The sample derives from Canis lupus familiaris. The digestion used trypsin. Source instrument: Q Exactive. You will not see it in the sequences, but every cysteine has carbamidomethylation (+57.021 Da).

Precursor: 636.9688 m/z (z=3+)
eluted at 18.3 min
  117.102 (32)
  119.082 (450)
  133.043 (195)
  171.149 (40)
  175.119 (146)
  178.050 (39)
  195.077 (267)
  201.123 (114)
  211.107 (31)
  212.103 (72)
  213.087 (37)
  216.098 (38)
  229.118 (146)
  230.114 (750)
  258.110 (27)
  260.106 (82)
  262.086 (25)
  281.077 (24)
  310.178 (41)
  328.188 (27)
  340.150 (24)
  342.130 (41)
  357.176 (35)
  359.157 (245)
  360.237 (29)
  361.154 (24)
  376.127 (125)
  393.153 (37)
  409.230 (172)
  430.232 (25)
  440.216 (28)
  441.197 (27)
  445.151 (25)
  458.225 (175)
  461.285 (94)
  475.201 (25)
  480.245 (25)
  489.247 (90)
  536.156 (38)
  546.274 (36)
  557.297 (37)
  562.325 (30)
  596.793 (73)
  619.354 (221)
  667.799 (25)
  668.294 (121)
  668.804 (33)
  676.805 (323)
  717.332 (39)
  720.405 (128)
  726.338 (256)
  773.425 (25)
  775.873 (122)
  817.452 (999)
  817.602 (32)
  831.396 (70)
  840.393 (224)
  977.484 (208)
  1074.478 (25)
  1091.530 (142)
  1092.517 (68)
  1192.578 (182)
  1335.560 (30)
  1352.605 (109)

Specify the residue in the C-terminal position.
R (arginine).

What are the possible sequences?
TQEVVCTNCPTGTTGKR (almost certain)

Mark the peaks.
133.043  immonium C(cam)
175.119  y1
201.123  EV-CO internal
211.107  EV-H2O internal
212.103  b2-H2O
213.087  b2-NH3
216.098  TN internal
229.118  EV internal
230.114  b2
258.110  QE internal
260.106  VC internal
262.086  CT internal
310.178  y6^2+
328.188  EVV internal
342.130  b3-NH3
357.176  QEV internal
359.157  b3
360.237  y3
361.154  VCT internal
376.127  CTN internal
409.230  y8^2+
430.232  a4
440.216  b4-H2O
441.197  b4-NH3
458.225  b4
461.285  y4
475.201  VCTN internal
480.245  y9-H2O^2+
489.247  y9^2+
536.156  CTNC internal
546.274  y10^2+
557.297  b5
562.325  y5
596.793  y11^2+
619.354  y6
667.799  y12-H2O^2+
668.294  y12-NH3^2+
676.805  y12^2+
717.332  b6
720.405  y7
726.338  y13^2+
775.873  y14^2+
817.452  y8
831.396  y15-H2O^2+
840.393  y15^2+
977.484  y9
1091.530  y10
1192.578  y11
1352.605  y12

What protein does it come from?
Laminin subunit gamma-1 (LAMC1, A0A8C0M627), residues 786 to 802 (not unique: other genes encoding it, 1).

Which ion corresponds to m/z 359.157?
m/z 359.157 is assigned as b3, that is, the first 3 residues (TQE), charge 1+.

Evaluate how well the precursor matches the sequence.
The expected m/z is 636.9683, making the error +0.9 ppm.

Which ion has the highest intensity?
The signal at m/z 817.452 corresponds to y8, namely the last 8 residues (PTGTTGKR), charge 1+.